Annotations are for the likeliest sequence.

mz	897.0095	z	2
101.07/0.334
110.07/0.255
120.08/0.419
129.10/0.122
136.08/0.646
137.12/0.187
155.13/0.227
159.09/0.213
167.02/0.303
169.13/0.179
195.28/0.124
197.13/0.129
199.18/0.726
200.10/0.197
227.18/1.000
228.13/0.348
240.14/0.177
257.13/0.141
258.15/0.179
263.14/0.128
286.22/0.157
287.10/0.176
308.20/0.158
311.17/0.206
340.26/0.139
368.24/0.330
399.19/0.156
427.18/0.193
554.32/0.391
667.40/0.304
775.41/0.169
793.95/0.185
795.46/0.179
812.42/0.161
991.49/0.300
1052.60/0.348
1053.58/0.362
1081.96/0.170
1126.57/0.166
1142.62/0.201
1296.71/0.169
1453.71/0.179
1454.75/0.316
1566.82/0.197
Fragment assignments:
101.07,immonium Q
137.12,y1-H2O
155.13,y1
159.09,immonium W
199.18,a2
227.18,b2
240.14,int(LGS-H2O)
258.15,int(LGS)
340.26,b3
368.24,y3
554.32,y4
667.40,y5
775.41,y14-NH3(2+)
795.46,y6
1052.60,y9
1566.82,y14
Assignment: ILLGSEQGSLQLWNVK[+8.0142]
ID confidence: almost certain
Also possible: none
Mods: a heavy SILAC label on K16 | Formula: C75[13C]6H133N19[15N]2O24 | Calculated mass: 1791.9974 Da | Explained intensity: 45% | Source protein: WD repeat-containing protein 36 (WDR36, Q8NI36) | Location: 164-179 | Observed mass: 1792.004 Da

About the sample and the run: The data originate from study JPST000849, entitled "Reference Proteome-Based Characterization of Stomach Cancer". The origin of the sample is Homo sapiens. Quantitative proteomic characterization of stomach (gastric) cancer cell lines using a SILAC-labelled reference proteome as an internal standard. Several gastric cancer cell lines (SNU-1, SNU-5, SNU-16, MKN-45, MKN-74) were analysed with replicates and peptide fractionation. Experimental condition: strain: SNU-1; material: cells; health: stomach cancer; fraction: fraction 7. Proteins were subjected to digestion with trypsin. Acquired on Q Exactive with HCD.